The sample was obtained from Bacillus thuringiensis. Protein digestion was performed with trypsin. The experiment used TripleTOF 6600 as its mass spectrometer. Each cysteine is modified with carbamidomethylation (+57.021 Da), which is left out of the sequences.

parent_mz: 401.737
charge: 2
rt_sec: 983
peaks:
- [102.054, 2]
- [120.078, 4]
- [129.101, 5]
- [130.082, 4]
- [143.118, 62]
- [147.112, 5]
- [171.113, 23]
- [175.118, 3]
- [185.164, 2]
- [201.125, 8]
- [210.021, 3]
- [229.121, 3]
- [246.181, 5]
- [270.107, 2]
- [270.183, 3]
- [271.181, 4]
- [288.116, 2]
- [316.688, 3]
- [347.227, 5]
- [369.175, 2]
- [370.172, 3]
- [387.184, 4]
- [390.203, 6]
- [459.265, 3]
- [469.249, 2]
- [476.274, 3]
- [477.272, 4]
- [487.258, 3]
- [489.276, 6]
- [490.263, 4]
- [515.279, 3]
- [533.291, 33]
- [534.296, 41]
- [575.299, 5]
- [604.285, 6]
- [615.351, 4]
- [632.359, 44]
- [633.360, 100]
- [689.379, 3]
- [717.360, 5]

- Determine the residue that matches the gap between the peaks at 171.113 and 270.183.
  The residue matching the gap of 99.070 is valine (V), residue mass 99.068.

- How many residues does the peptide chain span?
  The peptide has 8 residues.

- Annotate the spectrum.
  {"imm E": 102.054, "y(1)-H2O": 129.101, "a(2)": 143.118, "y(1)": 147.112, "b(2)": 171.113, "int(TV)": 201.125, "y(2)": 246.181, "int(GET-H2O)": 270.107, "b(3)": 270.183, "int(GET)": 288.116, "y(6)(2+)": 316.688, "y(3)": 347.227, "int(VGET)": 387.184, "y(4)": 476.274, "y(5)-H2O": 515.279, "y(5)": 533.291, "y(6)": 632.359}

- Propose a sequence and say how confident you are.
  GLVGETVK 0.99